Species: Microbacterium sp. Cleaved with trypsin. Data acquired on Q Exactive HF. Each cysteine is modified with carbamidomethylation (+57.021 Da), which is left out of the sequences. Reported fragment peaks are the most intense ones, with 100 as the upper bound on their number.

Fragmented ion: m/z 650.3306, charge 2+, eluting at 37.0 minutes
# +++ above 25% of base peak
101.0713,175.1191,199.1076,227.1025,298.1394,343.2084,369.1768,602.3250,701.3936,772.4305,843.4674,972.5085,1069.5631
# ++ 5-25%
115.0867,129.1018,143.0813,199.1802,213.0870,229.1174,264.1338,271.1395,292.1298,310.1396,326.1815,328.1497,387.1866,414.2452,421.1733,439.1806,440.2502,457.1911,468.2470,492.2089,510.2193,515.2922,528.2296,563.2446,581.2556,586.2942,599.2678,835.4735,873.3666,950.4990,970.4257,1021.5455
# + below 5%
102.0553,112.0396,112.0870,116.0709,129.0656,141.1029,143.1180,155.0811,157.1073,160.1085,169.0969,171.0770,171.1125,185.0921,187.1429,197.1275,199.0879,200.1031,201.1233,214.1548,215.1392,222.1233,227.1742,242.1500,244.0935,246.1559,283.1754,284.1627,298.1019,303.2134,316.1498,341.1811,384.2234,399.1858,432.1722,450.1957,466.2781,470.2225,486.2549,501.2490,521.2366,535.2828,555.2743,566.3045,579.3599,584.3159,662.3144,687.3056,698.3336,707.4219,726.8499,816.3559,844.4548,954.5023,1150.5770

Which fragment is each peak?
175.1191 y1 +R | 246.1559 y2 +A | 343.2084 y3 +P | 414.2452 y4 +A | 515.2922 y5 +T | 602.3250 y6 +S | 701.3936 y7 +V | 772.4305 y8 +A | 843.4674 y9 +A | 972.5085 y10 +E | 1069.5631 y11 +P | 535.2828 y11(2+) | 328.1497 b3 +[Acetyl]-STP | 457.1911 b4 +E | 528.2296 b5 +A | 599.2678 b6 +A | 698.3336 b7 +V | 157.1073 y1-H2O | 326.1815 y3-NH3 | 584.3159 y6-H2O | 954.5023 y10-H2O | 213.0870 b2-H2O | 310.1396 b3-H2O | 439.1806 b4-H2O | 510.2193 b5-H2O | 581.2556 b6-H2O | 102.0553 a1 | 141.1029 int(AP-CO) | 143.1180 int(AV-CO) | 169.0969 int(AP) | 171.1125 int(AV) | 199.1076 int(TP) | 227.1025 int(PE) | 242.1500 int(AAV) | 298.1394 int(PEA) | 341.1811 int(TAPA) | 369.1768 int(PEAA) | 399.1858 int(TPEA) | 468.2470 int(PEAAV) | 555.2743 int(PEAAVS) | 112.0870 R-NH3 immonium

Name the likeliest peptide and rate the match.
1. [Acetyl]-STPEAAVSTAPAR: 0.99
Likely also present: AAQLITSNEADQQLYKR (3+, m/z 650.34): 143.0813 b2 | 271.1395 b3 | 303.2134 y2 | 384.2234 b4 | 466.2781 y3 | 579.3599 y4 | 707.4219 y5 | 835.4735 y6 | 950.4990 y7 | 1021.5455 y8 | 1150.5770 y9